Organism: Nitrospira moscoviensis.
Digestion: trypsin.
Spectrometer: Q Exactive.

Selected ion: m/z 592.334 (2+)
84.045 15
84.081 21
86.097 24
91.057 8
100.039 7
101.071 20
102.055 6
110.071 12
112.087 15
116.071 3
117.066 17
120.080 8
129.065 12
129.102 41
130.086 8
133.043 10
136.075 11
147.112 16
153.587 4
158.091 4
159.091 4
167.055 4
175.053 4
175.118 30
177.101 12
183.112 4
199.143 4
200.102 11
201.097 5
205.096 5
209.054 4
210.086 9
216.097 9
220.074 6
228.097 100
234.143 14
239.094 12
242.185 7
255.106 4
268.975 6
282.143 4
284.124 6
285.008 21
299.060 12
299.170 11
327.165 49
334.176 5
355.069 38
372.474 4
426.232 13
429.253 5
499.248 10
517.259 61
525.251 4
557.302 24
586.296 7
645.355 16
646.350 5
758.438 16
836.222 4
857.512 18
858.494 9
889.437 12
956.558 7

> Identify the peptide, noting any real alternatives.
[+27.9949]-AQVVLKPGESK
Conf.: good

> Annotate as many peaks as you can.
84.045 immonium E-H2O, 84.081 immonium K-NH3, 86.097 immonium L/I, 100.039 b1, 101.071 immonium Q, 102.055 immonium E, 129.102 y1-H2O, 130.086 y1-NH3, 147.112 y1, 199.143 int. VV, 200.102 a2, 210.086 b2-H2O, 228.097 b2, 234.143 y2, 242.185 int. LK, 284.124 int. PGE, 299.170 a3, 327.165 b3, 426.232 b4, 429.253 y8²⁺, 499.248 y5-H2O, 517.259 y5, 645.355 y6, 758.438 y7, 857.512 y8

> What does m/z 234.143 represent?
The peak at m/z 234.143 is assigned to y2, which represents the last 2 residues (SK), charge 1+.

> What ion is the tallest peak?
The ion observed at m/z 228.097 is b2. It represents the first 2 residues (AQ), charge 1+.

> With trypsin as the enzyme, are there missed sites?
No missed sites.

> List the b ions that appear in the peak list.
b1, b2, b3 and b4.